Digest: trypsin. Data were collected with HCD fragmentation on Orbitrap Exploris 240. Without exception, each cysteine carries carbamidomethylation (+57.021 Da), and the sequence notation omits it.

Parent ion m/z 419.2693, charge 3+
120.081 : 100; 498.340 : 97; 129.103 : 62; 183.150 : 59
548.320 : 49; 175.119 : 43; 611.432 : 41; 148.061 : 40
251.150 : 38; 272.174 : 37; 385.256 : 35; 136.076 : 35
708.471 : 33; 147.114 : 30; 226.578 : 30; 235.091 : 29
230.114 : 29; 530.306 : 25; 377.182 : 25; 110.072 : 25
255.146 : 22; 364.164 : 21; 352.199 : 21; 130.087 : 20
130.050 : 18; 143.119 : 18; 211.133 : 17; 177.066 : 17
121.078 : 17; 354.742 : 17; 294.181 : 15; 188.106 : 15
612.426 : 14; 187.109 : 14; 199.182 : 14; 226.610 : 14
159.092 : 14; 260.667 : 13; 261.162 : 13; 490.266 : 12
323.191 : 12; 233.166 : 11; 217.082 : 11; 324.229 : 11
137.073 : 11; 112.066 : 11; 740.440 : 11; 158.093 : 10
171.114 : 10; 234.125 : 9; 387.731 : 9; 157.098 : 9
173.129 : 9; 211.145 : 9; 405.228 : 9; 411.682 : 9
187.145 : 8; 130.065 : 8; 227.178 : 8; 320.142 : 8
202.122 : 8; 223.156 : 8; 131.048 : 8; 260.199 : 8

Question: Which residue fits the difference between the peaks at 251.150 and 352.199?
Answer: Here the gap is 101.049, a match for threonine (T) with its residue mass of 101.048.

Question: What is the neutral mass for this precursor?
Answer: The expression (m/z − 1.00728) × 3 evaluates to 1254.786 Da.

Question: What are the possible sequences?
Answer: LHTPVPLLIPR
Certainty: 0.99
Runners-up: none in contention

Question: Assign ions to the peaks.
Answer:
H immonium 110.072
y1-NH3 158.093
y1 175.119
a2 223.156
b2 251.150
y2-NH3 255.146
y2 272.174
internal PVP 294.181
b6++ 323.191
internal PLL 324.229
b3 352.199
y6++ 354.742
y3 385.256
y4 498.340
b5-H2O 530.306
b5 548.320
y6 708.471
b7-H2O 740.440

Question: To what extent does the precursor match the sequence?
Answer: The m/z should be 419.2677 in theory, so the error is +3.9 ppm.

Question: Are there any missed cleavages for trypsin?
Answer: None present.

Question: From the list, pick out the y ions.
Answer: y1, y2, y3, y4 and y6.